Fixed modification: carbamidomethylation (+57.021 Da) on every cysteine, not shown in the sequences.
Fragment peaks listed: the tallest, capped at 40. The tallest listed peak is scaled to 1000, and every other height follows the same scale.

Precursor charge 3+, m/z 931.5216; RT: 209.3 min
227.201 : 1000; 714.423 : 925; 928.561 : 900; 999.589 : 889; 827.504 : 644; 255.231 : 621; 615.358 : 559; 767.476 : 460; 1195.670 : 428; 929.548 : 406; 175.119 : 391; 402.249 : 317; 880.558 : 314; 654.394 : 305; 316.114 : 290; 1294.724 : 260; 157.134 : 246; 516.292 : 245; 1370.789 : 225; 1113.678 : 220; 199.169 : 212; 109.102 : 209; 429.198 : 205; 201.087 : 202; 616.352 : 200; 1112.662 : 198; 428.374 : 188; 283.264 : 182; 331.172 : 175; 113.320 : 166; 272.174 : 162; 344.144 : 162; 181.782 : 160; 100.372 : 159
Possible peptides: {"SSRPLLIIAEDVEGEALATLVVNNIR": "high, 99%"}
Molecular formula: C122H210N34O40; Calculated monoisotopic mass: 2791.5444 Da; Precursor mass error: -0.5 ppm; Share of listed intensity explained: 64%; Bonds covered: 15 of 25; Species: Bordetella bronchiseptica; Residues whose order the peaks leave open: S1-R3, P4-L6, A9-D11, E13-A16, N24-I25
Peak annotations:
  175.12 y1
  201.09 internal AE
  316.11 internal AED
  331.17 b3
  344.14 internal EDV
  402.25 y3
  429.20 internal IAED
  516.29 y4
  615.36 y5
  654.39 b6
  714.42 y6
  767.48 b7
  827.50 y7
  880.56 b8
  928.56 y8
  999.59 y9
  1112.66 y10
  1195.67 b11
  1294.72 b12

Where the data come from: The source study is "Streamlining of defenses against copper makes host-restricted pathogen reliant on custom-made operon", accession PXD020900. Biological source: Bordetella bronchiseptica. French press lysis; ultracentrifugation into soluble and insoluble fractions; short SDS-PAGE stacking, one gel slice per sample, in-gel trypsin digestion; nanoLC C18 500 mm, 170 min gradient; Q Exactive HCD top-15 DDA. The protease used was trypsin. The spectra were recorded on Q Exactive.